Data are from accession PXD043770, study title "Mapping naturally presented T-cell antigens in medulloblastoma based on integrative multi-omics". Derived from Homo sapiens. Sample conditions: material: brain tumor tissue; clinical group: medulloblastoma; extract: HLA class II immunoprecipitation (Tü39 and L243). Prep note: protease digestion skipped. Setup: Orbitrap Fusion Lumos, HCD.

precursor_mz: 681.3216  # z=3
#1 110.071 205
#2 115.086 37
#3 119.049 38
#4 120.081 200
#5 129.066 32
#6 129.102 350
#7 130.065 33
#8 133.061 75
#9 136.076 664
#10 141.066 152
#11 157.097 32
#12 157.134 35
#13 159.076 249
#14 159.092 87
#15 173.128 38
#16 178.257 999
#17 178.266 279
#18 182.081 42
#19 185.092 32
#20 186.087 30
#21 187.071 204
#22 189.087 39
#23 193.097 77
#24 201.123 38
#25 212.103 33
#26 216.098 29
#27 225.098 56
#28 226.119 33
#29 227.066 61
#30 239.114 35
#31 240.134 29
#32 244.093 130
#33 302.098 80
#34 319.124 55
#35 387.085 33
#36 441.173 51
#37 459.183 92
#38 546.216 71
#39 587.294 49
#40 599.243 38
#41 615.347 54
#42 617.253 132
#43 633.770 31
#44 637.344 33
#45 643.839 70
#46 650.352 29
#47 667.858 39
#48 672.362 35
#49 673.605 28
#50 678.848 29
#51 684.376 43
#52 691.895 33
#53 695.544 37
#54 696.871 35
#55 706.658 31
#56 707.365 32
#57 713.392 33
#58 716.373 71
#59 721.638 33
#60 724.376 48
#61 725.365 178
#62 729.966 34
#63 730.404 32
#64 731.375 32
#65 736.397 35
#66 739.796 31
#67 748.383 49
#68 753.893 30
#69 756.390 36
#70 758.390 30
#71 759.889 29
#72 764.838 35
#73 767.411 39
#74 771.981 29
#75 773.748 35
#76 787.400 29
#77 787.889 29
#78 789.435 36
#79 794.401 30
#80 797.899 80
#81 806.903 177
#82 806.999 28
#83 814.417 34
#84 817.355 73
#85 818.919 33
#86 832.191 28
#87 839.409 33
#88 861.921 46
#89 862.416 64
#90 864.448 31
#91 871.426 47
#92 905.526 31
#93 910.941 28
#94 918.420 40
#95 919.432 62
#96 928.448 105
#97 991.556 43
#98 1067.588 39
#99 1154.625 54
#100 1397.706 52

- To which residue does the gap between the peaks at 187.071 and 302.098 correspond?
  The gap equals 115.027 and corresponds to aspartate (D), which has a residue mass of 115.027.

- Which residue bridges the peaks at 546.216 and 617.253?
  Taking the difference yields 71.037, in agreement with alanine (A), residue mass 71.037.

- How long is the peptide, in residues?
  Peptide length = 18 residues.

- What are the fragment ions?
  136.076 imm(Y) | 159.076 a2 | 110.071 imm(H) | 187.071 b2 | 725.365 y13++ | 806.903 y14++ | 617.253 y6 | 928.448 y16++ | 459.183 y4 | 797.899 y14-H2O++ | 302.098 b3 | 716.373 y13-H2O++ | 546.216 y5 | 643.839 y12++ | 862.416 y15-NH3++ | 919.432 y16-H2O++ | 441.173 y4-H2O | 587.294 y11++ | 861.921 y15-H2O++ | 918.420 y9 | 599.243 y6-H2O

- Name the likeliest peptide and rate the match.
  GEDQYYLRVTTVASHTSD
Estimated probability: 0.99

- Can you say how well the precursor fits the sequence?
  +2.0 ppm, based on a calculated m/z of 681.3202.

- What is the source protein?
  Clusterin (CLU, P10909), residues 378 to 395.

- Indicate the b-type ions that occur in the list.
  b2 and b3.